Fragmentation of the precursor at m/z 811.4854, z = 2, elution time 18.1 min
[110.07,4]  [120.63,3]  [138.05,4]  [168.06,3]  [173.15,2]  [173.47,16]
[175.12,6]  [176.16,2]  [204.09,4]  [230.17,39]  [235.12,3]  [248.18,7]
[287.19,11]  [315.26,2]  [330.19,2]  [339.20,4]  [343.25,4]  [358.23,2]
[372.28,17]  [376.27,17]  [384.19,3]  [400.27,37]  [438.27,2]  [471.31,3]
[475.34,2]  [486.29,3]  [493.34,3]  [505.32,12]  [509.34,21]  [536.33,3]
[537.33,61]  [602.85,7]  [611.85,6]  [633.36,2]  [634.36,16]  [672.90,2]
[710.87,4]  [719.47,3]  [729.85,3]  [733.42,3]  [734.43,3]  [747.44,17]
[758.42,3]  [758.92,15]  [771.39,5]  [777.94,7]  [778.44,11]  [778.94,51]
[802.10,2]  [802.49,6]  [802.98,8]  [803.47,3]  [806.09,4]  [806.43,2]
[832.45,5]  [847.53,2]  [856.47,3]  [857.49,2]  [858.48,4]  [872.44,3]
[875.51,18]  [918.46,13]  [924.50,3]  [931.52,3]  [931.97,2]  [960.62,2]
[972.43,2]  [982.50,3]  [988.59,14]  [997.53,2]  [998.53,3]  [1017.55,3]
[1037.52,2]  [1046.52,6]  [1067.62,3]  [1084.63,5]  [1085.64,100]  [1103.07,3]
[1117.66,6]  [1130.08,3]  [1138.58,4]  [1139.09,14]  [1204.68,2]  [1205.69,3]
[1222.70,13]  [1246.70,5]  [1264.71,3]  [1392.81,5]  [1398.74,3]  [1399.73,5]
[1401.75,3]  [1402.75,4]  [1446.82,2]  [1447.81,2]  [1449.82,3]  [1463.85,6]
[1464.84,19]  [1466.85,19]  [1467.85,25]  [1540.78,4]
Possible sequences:
  [+229.1629]-GIHPLQIEEK[+229.1629]	very strong
Modifications: a TMT 6/10/11-plex tag on the N-terminus and a TMT 6/10/11-plex tag on K10; Formula: C68[13C]8H126N16[15N]2O20; Theoretical neutral mass: 1620.9605 Da; Precursor mass error: -2.6 ppm; Explained intensity: 52%; Backbone bonds with an ion: 8 of 9; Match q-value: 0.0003; Protein match: H/ACA ribonucleoprotein complex subunit 2 (CTHT_0063460, G0SEE5); Protein positions: 271-280; Precursor neutral mass: 1620.956 Da; Order not shown by the fragments: L5-Q6
Fragment ions: 110.07: Imm-H, 230.17: whole tag, 235.12: internal-HP, 287.19: b1, 339.20: internal-PLQ, 372.28: a2, 376.27: y1, 400.27: b2, 438.27: b6++, 486.29: y6-NH3++, 505.32: y2, 509.34: a3, 537.33: b3, 602.85: y8-H2O++, 611.85: y8++, 634.36: y3, 747.44: y4, 802.49: precursor-H2O++, 802.98: precursor-H2O++ iso1, 857.49: y5-H2O, 858.48: y5-NH3, 988.59: y6, 1067.62: y7-H2O, 1085.64: y7, 1117.66: b8, 1204.68: y8-H2O, 1205.69: y8-H2O iso1, 1222.70: y8, 1246.70: b9

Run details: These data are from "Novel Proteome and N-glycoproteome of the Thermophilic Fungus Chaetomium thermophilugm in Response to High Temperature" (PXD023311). The analysed material came from Thermochaetoides thermophila. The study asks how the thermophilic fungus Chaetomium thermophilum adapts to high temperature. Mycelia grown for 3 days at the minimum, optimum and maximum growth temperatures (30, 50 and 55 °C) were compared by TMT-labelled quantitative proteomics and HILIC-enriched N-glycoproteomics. Recorded for this sample: strain: CGMCC 3.17990; material: mycelium; medium: CCM medium; time: 3 days growth; temperature: 30, 50 and 55 °C mixed in one TMT set; fraction: 18. Enzyme: trypsin. Instrument: Q Exactive Plus, HCD.